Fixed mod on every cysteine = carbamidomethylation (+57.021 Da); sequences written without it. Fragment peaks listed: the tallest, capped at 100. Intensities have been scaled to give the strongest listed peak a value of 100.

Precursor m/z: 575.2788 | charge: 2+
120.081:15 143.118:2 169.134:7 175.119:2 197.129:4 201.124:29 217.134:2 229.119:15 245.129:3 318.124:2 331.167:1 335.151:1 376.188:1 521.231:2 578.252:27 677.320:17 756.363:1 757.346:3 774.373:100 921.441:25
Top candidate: DIFPVGWCR
Estimated confidence: 99%
Other candidates: none in contention
PTMs: only the fixed ones | Elemental formula: C53H76N14O13S | Calculated monoisotopic mass: 1148.5437 Da | Mass error: -0.6 ppm | Bonds covered: 7 of 8 | From protein: Scm polycomb group protein like 2 (Scml2, B1AVB3) | Location: 200-208 | Species: Mus musculus
Fragment matches:
y1	175.119
y2	335.151
y3	521.231
y4	578.252
y5	677.320
y6	774.373
y7	921.441
b2	229.119
b3	376.188
y2-NH3	318.124
y6-NH3	757.346
a2	201.124
int(PV-CO)	169.134
int(PV)	197.129
int(FP-CO)	217.134
int(FP)	245.129
imm F	120.081

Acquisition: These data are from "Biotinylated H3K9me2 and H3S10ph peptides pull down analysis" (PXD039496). Origin (species): Mus musculus. Sample details: strain: EGFP-SSC cell line; material: spermatogonial stem cell lysate; treatment: H3S10ph peptide bait; time: 48 h differentiation co-culture; extract: biotin-streptavidin peptide pull-down, on-bead digest. Digestion protease: trypsin. Instrument for these spectra: Orbitrap Fusion Lumos. Peaks come from MaxQuant's processed lists, in which most multiply charged fragments are given as 1+.